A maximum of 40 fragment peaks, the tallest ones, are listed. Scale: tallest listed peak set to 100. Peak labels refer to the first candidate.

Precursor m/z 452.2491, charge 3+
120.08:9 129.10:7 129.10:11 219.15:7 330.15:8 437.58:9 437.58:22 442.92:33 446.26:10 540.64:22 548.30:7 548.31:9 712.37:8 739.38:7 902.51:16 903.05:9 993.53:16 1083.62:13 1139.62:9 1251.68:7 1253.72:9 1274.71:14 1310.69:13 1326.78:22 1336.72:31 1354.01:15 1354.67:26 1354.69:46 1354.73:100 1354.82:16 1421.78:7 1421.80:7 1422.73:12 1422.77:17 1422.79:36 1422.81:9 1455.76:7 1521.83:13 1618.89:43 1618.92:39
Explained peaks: no ion series assigned
Possible peptides: unidentified

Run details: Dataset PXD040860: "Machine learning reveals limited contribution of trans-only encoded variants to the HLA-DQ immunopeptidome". Sample from Homo sapiens. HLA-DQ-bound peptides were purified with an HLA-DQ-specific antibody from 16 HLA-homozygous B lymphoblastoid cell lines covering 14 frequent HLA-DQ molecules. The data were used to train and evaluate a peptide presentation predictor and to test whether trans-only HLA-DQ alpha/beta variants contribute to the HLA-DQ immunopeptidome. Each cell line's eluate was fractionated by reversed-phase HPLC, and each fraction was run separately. Experimental condition: run type: fraction series; strain: IHW09043; material: HLA-homozygous B lymphoblastoid cells; medium: RPMI with 15% fetal bovine serum and sodium pyruvate; extract: HLA-DQ-bound peptides (SPVL3 antibody affinity eluate); fraction: RP-HPLC fraction 19. No enzymatic digestion preceded the measurement of these peptides. The data come from TripleTOF 5600.